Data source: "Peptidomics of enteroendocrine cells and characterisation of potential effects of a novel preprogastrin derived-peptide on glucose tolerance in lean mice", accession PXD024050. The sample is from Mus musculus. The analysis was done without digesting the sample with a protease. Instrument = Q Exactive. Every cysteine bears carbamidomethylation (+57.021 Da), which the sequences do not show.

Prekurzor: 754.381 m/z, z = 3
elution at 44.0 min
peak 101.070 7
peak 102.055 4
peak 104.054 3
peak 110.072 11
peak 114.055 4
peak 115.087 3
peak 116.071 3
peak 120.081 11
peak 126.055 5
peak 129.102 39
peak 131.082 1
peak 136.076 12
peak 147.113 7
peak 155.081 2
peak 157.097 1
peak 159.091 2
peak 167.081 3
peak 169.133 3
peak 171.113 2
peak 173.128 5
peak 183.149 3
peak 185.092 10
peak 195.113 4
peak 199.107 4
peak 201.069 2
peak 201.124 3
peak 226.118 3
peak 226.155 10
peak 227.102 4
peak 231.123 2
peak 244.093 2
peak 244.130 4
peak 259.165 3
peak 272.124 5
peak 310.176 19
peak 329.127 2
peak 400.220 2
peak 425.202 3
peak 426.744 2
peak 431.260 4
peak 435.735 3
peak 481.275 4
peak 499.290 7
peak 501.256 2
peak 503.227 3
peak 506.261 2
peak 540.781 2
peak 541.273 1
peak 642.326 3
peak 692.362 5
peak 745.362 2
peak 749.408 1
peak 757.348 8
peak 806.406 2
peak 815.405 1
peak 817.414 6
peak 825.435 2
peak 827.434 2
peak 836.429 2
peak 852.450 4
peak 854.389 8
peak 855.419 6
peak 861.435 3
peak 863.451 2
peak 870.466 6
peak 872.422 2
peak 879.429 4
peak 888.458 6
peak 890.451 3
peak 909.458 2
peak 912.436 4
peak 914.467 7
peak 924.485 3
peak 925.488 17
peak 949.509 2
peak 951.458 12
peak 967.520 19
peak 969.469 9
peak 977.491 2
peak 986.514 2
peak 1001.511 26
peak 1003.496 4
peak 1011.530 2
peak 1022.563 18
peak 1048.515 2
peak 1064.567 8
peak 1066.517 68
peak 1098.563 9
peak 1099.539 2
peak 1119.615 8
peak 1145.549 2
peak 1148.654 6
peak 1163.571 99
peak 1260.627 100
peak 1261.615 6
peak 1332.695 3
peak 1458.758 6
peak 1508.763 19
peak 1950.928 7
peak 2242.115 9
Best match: [Acetyl]-AASKVKQDMPPPGGYGPIDYK
Confidence: 99%
Mods: acetylation on the N-terminus; Bond coverage: 16 of 20; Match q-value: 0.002; Protein: NADH dehydrogenase [ubiquinone] 1 alpha subcomplex subunit 13 (Ndufa13, Q9ERS2); Position in protein: 2-22; Species: Mus musculus; Observed mass: 2260.121 Da; Order not fixed by the main ion series: K6-D8, G16-I18
Peak labels: 1260.627 is y12+; 1163.571 is y11+; 1066.517 is y10+; 129.102 is y1-H2O+; 1001.511 is b9+; 310.176 is y2+; 951.458 is y9-H2O+; 136.076 is imm(Y); 185.092 is b2+; 1098.563 is b10+; 969.469 is y9+; 147.113 is y1+; 499.290 is b5+; 101.070 is imm(Q); 870.466 is b8+; 855.419 is y7+; 272.124 is b3+; 692.362 is y6+; 195.113 is int. PP; 852.450 is b8-H2O+; 912.436 is y8+; 114.055 is b1+; 244.130 is a3+; 481.275 is b5-H2O+; 425.202 is y3+; 167.081 is b2-H2O+; 503.227 is int. KQDM; 435.735 is b8++; 104.054 is imm(M); 501.256 is b9++; 155.081 is int. PG; 1145.549 is y11-H2O+; 400.220 is b4+; 244.093 is int. QD; 540.781 is b10-H2O++; 986.514 is y18-H2O++; 1048.515 is y10-H2O+; 157.097 is a2+; 541.273 is b10-NH3++